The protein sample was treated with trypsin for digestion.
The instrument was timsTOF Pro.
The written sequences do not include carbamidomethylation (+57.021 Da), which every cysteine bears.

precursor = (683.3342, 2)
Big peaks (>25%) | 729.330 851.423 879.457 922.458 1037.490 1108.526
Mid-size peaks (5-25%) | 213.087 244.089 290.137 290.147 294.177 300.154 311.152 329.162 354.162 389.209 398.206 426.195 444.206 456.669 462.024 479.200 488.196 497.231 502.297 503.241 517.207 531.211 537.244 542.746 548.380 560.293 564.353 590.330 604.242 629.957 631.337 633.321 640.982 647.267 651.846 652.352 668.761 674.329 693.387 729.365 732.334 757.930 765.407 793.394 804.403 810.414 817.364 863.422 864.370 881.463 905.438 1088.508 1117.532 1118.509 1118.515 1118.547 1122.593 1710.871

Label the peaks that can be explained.
290.147 is y2, 389.209 is y3, 502.297 is y4, 631.337 is y5, 851.423 is y7, 922.458 is y8, 1037.490 is y9, 1108.526 is y10, 444.206 is b5, 864.370 is b9, 905.438 is y8-NH3, 426.195 is b5-H2O, 497.231 is b6-H2O, 674.329 is parent-H2O++, 300.154 is internal LAD

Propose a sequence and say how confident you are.
SGLADAGYELVDR (almost certain, 99%)